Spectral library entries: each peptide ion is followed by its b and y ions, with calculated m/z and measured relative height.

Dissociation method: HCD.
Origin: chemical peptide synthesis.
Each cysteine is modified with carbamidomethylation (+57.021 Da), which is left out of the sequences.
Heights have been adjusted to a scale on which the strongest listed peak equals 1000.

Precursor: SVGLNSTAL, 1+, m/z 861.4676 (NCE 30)
m=187.108 i=270 b2
m=203.139 i=130 y2
m=244.129 i=1000 b3
m=304.187 i=180 y3
m=357.213 i=390 b4
m=391.219 i=60 y4
m=471.256 i=450 b5
m=558.288 i=170 b6
m=659.336 i=100 b7
m=675.367 i=50 y7
m=730.373 i=80 b8

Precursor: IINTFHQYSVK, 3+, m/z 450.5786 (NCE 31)
m=147.113 i=430 y1
m=227.175 i=200 b2
m=246.181 i=110 y2
m=333.213 i=130 y3
m=341.218 i=30 b3
m=381.201 i=360 y6²⁺
m=454.735 i=270 y7²⁺
m=496.277 i=240 y4
m=505.259 i=570 y8²⁺
m=562.280 i=1000 y9²⁺
m=618.822 i=590 y10²⁺
m=624.335 i=290 y5
m=761.394 i=660 y6
m=908.462 i=270 y7
m=1009.510 i=140 y8
m=1123.553 i=30 y9

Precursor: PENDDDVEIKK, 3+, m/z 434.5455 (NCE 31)
m=147.113 i=200 y1
m=194.650 i=20 y3²⁺
m=227.103 i=190 b2
m=259.171 i=20 y4²⁺
m=275.208 i=320 y2
m=308.705 i=210 y5²⁺
m=341.146 i=130 b3
m=366.219 i=50 y6²⁺
m=388.292 i=330 y3
m=423.732 i=50 y7²⁺
m=456.173 i=340 b4
m=481.245 i=40 y8²⁺
m=517.334 i=670 y4
m=538.267 i=60 y9²⁺
m=571.199 i=380 b5
m=602.788 i=40 y10²⁺
m=616.403 i=170 y5
m=686.226 i=1000 b6
m=731.430 i=90 y6
m=785.295 i=40 b7
m=846.457 i=50 y7
m=914.337 i=30 b8
m=961.484 i=50 y8

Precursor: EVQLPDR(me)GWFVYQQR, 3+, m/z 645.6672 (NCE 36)
m=175.119 i=80 y1
m=229.118 i=40 b2
m=303.178 i=20 y2
m=357.177 i=60 b3
m=431.236 i=50 y3
m=594.299 i=160 y4
m=627.331 i=230 y9²⁺
m=684.844 i=40 y10²⁺
m=693.368 i=100 y5
m=733.370 i=1000 y11²⁺
m=789.912 i=280 y12²⁺
m=840.436 i=100 y6
m=853.942 i=290 y13²⁺
m=1026.516 i=20 y7
m=1083.537 i=80 y8

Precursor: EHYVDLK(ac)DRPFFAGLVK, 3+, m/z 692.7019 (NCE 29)
m=147.113 i=270 y1
m=246.181 i=150 y2
m=267.109 i=670 b2
m=430.172 i=210 b3
m=487.324 i=20 y5
m=517.811 i=60 y9²⁺
m=529.241 i=20 b4
m=644.267 i=30 b5
m=660.377 i=50 y11²⁺
m=716.919 i=230 y12²⁺
m=774.433 i=360 y13²⁺
m=795.391 i=20 b12²⁺
m=823.967 i=540 y14²⁺
m=859.420 i=150 b14²⁺
m=878.513 i=30 y8
m=905.499 i=1000 y15²⁺
m=915.962 i=70 b15²⁺

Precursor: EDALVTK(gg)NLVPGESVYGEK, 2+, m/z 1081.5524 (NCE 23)
m=316.114 i=30 b3
m=333.177 i=30 y3
m=429.198 i=60 b4
m=496.240 i=30 y4
m=528.266 i=50 b5
m=629.314 i=20 b6
m=682.341 i=30 y6
m=817.923 i=60 y14²⁺
m=867.457 i=50 y15²⁺
m=871.452 i=60 b7
m=923.999 i=20 y16²⁺
m=959.518 i=50 y17²⁺
m=965.457 i=1000 y9
m=985.495 i=20 b8
m=1064.526 i=230 y10
m=1098.579 i=90 b9
m=1177.610 i=40 y11
m=1197.647 i=420 b10
m=1291.653 i=80 y12
m=1533.791 i=30 y13
m=1634.838 i=60 y14

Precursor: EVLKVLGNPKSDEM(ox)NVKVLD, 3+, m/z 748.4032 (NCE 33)
m=134.045 i=100 y1
m=229.118 i=1000 b2
m=247.129 i=367 y2
m=342.202 i=233 b3
m=346.197 i=67 y3
m=470.297 i=167 b4
m=474.292 i=367 y4
m=569.366 i=422 b5
m=573.361 i=56 y5
m=583.351 i=56 b11²⁺
m=640.864 i=89 b12²⁺
m=682.450 i=278 b6
m=695.848 i=167 y12²⁺
m=705.385 i=89 b13²⁺
m=739.471 i=56 b7
m=778.903 i=200 b14²⁺
m=781.380 i=133 y14²⁺
m=834.439 i=56 y7
m=835.925 i=411 b15²⁺
m=837.922 i=189 y15²⁺
m=853.514 i=267 b8
m=885.459 i=289 b16²⁺
m=887.456 i=233 y16²⁺
m=949.506 i=111 b17²⁺
m=951.504 i=89 y17²⁺
m=963.482 i=56 y8
m=1165.541 i=144 y10

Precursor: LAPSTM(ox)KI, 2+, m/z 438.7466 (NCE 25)
m=185.128 i=110 b2
m=346.686 i=1000 y6²⁺
m=382.205 i=30 y7²⁺
m=508.280 i=20 y4
m=595.312 i=50 y5
m=692.365 i=260 y6
m=763.402 i=20 y7

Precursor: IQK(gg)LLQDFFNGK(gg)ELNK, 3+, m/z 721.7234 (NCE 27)
m=147.113 i=140 y1
m=242.150 i=490 b2
m=261.156 i=280 y2
m=355.732 i=40 b5²⁺
m=373.214 i=20 y5²⁺
m=374.240 i=150 y3
m=401.725 i=60 y6²⁺
m=419.761 i=60 b6²⁺
m=458.746 i=190 y7²⁺
m=477.274 i=200 b7²⁺
m=484.288 i=330 b3
m=503.282 i=220 y4
m=532.280 i=200 y8²⁺
m=550.809 i=130 b8²⁺
m=597.372 i=280 b4
m=605.814 i=190 y9²⁺
m=624.343 i=30 b9²⁺
m=663.328 i=100 y10²⁺
m=681.364 i=50 b10²⁺
m=709.875 i=20 b11²⁺
m=710.456 i=130 b5
m=727.357 i=140 y11²⁺
m=745.420 i=140 y5
m=783.899 i=230 y12²⁺
m=802.442 i=660 y6
m=830.944 i=20 b12²⁺
m=838.515 i=110 b6
m=840.441 i=320 y13²⁺
m=895.465 i=50 b13²⁺
m=916.485 i=900 y7
m=952.007 i=50 b14²⁺
m=961.510 i=1000 y14²⁺
m=1025.539 i=130 y15²⁺
m=1063.553 i=610 y8
m=1100.610 i=220 b8
m=1210.621 i=140 y9
m=1247.678 i=70 b9
m=1325.648 i=200 y10
m=1418.743 i=20 b11
m=1453.707 i=60 y11
m=1566.791 i=40 y12

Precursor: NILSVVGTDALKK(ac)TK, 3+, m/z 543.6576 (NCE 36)
m=147.113 i=80 y1
m=228.134 i=490 b2
m=248.160 i=90 y2
m=341.218 i=140 b3
m=365.745 i=50 y6²⁺
m=418.266 i=330 y3
m=423.258 i=100 y7²⁺
m=428.250 i=30 b4
m=473.782 i=130 y8²⁺
m=502.293 i=490 y9²⁺
m=546.361 i=330 y4
m=551.827 i=610 y10²⁺
m=601.361 i=150 y11²⁺
m=644.877 i=240 y12²⁺
m=659.445 i=160 y5
m=701.419 i=140 y13²⁺
m=730.482 i=260 y6
m=845.509 i=260 y7
m=946.557 i=180 y8
m=1003.578 i=1000 y9
m=1102.647 i=490 y10
m=1201.715 i=50 y11
m=1288.747 i=30 y12

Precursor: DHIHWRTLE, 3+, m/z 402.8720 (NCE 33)
m=148.060 i=510 y1
m=252.122 i=120 b4²⁺
m=253.093 i=1000 b2
m=261.145 i=40 y2
m=366.177 i=370 b3
m=421.219 i=250 y6²⁺
m=423.212 i=250 b6²⁺
m=473.736 i=120 b7²⁺
m=477.761 i=40 y7²⁺
m=503.236 i=90 b4
m=518.293 i=260 y4
m=546.291 i=20 y8²⁺
m=689.315 i=10 b5
m=704.373 i=480 y5
m=841.432 i=70 y6

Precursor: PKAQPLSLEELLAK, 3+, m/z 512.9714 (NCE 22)
m=147.113 i=37 y1
m=218.150 i=74 y2
m=261.655 i=56 b5²⁺
m=318.197 i=852 b6²⁺
m=331.234 i=56 y3
m=351.705 i=19 y6²⁺
m=361.713 i=222 b7²⁺
m=408.247 i=130 y7²⁺
m=418.255 i=204 b8²⁺
m=425.251 i=74 b4
m=444.318 i=56 y4
m=451.763 i=93 y8²⁺
m=482.777 i=130 b9²⁺
m=547.298 i=74 b10²⁺
m=556.832 i=130 y10²⁺
m=573.361 i=167 y5
m=603.840 i=56 b11²⁺
m=635.388 i=93 b6
m=660.382 i=37 b12²⁺
m=702.403 i=463 y6
m=722.420 i=111 b7
m=815.487 i=278 y7
m=835.504 i=37 b8
m=902.519 i=1000 y8

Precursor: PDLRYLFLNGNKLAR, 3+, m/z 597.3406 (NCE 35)
m=175.119 i=640 y1
m=213.087 i=150 b2
m=241.640 i=40 b4²⁺
m=244.171 i=40 y4²⁺
m=246.156 i=270 y2
m=301.193 i=50 y5²⁺
m=323.171 i=110 b5²⁺
m=326.171 i=20 b3
m=329.703 i=210 y6²⁺
m=359.240 i=550 y3
m=379.713 i=370 b6²⁺
m=386.725 i=270 y7²⁺
m=443.267 i=140 y8²⁺
m=453.248 i=290 b7²⁺
m=482.272 i=120 b4
m=487.335 i=300 y4
m=509.790 i=50 b8²⁺
m=516.801 i=50 y9²⁺
m=566.811 i=50 b9²⁺
m=595.322 i=30 b10²⁺
m=601.378 i=230 y5
m=645.336 i=140 b5
m=658.399 i=660 y6
m=732.925 i=30 y12²⁺
m=758.420 i=540 b6
m=772.442 i=1000 y7
m=789.467 i=160 y13²⁺
m=808.451 i=70 b14²⁺
m=846.981 i=210 y14²⁺
m=885.526 i=220 y8
m=905.488 i=660 b7
m=1018.572 i=140 b8
m=1032.595 i=60 y9
m=1132.615 i=50 b9
m=1189.636 i=30 b10
m=1303.679 i=20 b11

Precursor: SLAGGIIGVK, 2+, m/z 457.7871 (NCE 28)
m=147.113 i=30 y1
m=201.123 i=490 b2
m=246.181 i=10 y2
m=272.160 i=60 b3
m=303.203 i=100 y3
m=357.729 i=20 y8²⁺
m=414.271 i=10 y9²⁺
m=416.287 i=70 y4
m=529.371 i=10 y5
m=586.392 i=60 y6
m=643.414 i=330 y7
m=714.451 i=1000 y8